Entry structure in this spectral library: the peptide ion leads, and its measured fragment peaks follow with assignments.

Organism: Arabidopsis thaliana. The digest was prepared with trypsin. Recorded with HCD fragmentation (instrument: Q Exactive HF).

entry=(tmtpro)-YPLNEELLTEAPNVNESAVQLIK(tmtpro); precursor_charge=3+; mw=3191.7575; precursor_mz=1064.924
102.055: 10 (imm(E)),
212.103: 34 (internal-PN),
230.170: 11,
231.097: 8 (internal-TE),
244.093: 19 (internal-NE),
259.092: 10 (internal-EE),
305.214: 11 (whole tag),
310.212: 9,
311.171: 22 (internal-PNV),
373.135: 10 (internal-NEE),
396.731: 14,
416.261: 8,
425.213: 11 (internal-PNVN),
440.282: 12 (a1),
451.319: 91 (y1),
461.253: 37,
468.277: 100 (b1),
525.775: 30,
554.256: 15 (internal-PNVNE),
564.403: 57 (y2),
582.317: 12,
583.272: 14 (internal-PLNEE),
677.486: 36 (y3),
678.410: 41 (b3),
787.405: 7,
788.518: 14 (y4-NH3),
792.456: 25 (b4),
805.545: 33 (y4),
904.613: 17 (y5),
921.499: 18 (b5),
959.452: 8,
975.649: 9 (y6),
1050.540: 53 (b6),
1062.682: 12 (y7),
1163.624: 31 (b7),
1276.708: 17 (b8),
1305.767: 7 (y9),
1506.800: 8 (b10),
1577.837: 10 (b11),
1615.933: 10 (y12)
Estimated confidence: secure

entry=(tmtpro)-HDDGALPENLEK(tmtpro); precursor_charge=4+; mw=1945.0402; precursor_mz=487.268
102.055: 28 (imm(E)),
120.081: 28,
136.076: 28,
175.119: 36,
183.113: 10,
199.108: 43 (internal-PE-CO),
227.103: 55 (internal-PE),
230.170: 17,
288.202: 31,
305.214: 27 (whole tag),
313.150: 8,
321.209: 9,
336.667: 13 (b3²⁺),
341.146: 39 (internal-PEN),
365.178: 87 (b4²⁺),
386.699: 24,
388.288: 13,
400.194: 24,
400.696: 100 (b5²⁺),
418.298: 10,
442.272: 11 (b1),
443.238: 8,
451.319: 97 (y1),
457.235: 20 (b6²⁺),
478.271: 11,
501.241: 13,
529.236: 32,
562.353: 19 (y2-H2O),
580.362: 43 (y2),
613.367: 9,
636.309: 44,
684.349: 12,
685.355: 22,
729.348: 9 (b4),
750.352: 40,
772.389: 11 (a5),
800.384: 49 (b5),
879.393: 29,
885.475: 8 (a6),
913.469: 30 (b6)
Estimated confidence: secure

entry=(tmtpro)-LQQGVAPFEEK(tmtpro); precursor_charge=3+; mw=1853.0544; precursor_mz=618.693
101.071: 19 (imm(Q)),
120.081: 25 (imm(F)),
175.119: 18,
183.149: 32,
211.144: 21,
217.134: 62 (internal-PF-CO),
230.171: 28,
245.129: 28 (internal-PF),
273.682: 18,
305.214: 35 (whole tag),
337.712: 14,
366.222: 36,
374.171: 14 (internal-PFE),
375.235: 40,
388.288: 17,
390.304: 14 (a1),
418.298: 66 (b1),
451.320: 68 (y1),
504.308: 15,
505.326: 14,
546.358: 56 (b2),
580.363: 49 (y2),
622.384: 26,
674.416: 25 (b3),
709.405: 46 (y3),
731.437: 100 (b4),
802.511: 20 (a5),
805.401: 33,
806.404: 53,
830.506: 37 (b5),
856.473: 29 (y4),
862.483: 19,
901.543: 22 (b6),
919.488: 22,
920.490: 24,
953.526: 26 (y5),
1077.578: 14,
1079.586: 24,
1080.588: 29,
1081.593: 33
Estimated confidence: secure

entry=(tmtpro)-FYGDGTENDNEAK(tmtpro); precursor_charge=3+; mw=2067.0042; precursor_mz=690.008
101.071: 6,
102.055: 24 (imm(E)),
110.072: 9,
120.081: 6 (imm(F)),
136.076: 25 (imm(Y)),
175.119: 20,
185.092: 6,
199.071: 6,
219.589: 7,
226.082: 7 (internal-EN-H2O),
230.077: 10 (internal-ND),
230.170: 27,
232.176: 6,
244.093: 6 (internal-EN),
305.214: 32 (whole tag),
376.250: 7,
388.288: 17,
424.287: 8 (a1),
433.273: 7,
434.278: 7,
450.317: 7,
451.319: 100 (y1),
452.281: 34 (b1),
490.294: 6,
494.335: 10,
522.357: 56 (y2),
561.329: 6,
580.360: 15,
615.343: 19 (b2),
633.388: 8 (y3-H2O),
651.399: 9 (y3),
672.365: 14 (b3),
679.318: 7,
748.411: 6 (y4-NH3),
776.403: 8,
787.392: 23 (b4),
844.416: 18 (b5),
927.451: 8 (b6-H2O),
945.475: 8 (b6),
1074.522: 6
Estimated confidence: secure

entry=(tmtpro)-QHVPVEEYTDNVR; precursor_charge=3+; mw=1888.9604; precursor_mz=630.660
110.072: 60 (imm(H)),
136.076: 17 (imm(Y)),
156.077: 13,
169.134: 26,
175.119: 23 (y1),
197.129: 12,
230.170: 32,
271.672: 17,
285.669: 21 (b2²⁺),
305.214: 20 (whole tag),
321.680: 9,
388.230: 15 (y3),
388.288: 9,
420.242: 25,
433.273: 52 (b1),
434.251: 9,
449.739: 15,
451.320: 49,
505.294: 10,
542.338: 15 (a2),
548.374: 33,
550.389: 15,
570.332: 43 (b2),
613.354: 17,
640.341: 9,
669.401: 9 (b3),
712.327: 100,
767.367: 11 (y6),
811.416: 18,
842.494: 13,
896.412: 10 (y7),
1025.452: 18 (y8),
1032.565: 9,
1087.552: 10,
1100.553: 12,
1101.579: 16,
1102.585: 19,
1103.572: 26,
1104.579: 73,
1221.573: 25 (y10)
Estimated confidence: secure

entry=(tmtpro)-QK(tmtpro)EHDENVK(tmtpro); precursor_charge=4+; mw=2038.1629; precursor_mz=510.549
102.056: 12 (imm(E)),
110.072: 78 (imm(H)),
175.119: 9,
186.124: 6,
230.171: 31,
232.177: 6,
253.093: 13 (internal-HD),
305.214: 35 (whole tag),
368.566: 15,
377.897: 16 (b4³⁺),
388.288: 25,
392.245: 7,
415.905: 6,
416.239: 52 (b5³⁺),
419.257: 11,
433.296: 18 (b2²⁺),
449.923: 7,
451.320: 100 (y1),
459.254: 14 (b6³⁺),
461.304: 8,
482.262: 7,
483.816: 18,
497.268: 11 (b7³⁺),
497.312: 9,
497.813: 71 (b3²⁺),
546.297: 8,
550.389: 20 (y2),
552.346: 6,
566.345: 10 (b4²⁺),
623.856: 11 (b5²⁺),
664.432: 14 (y3),
687.406: 6,
687.906: 8,
688.413: 9,
745.399: 6 (b7²⁺),
793.474: 6 (y4),
839.502: 6,
863.459: 6,
864.478: 8,
865.469: 6
Estimated confidence: secure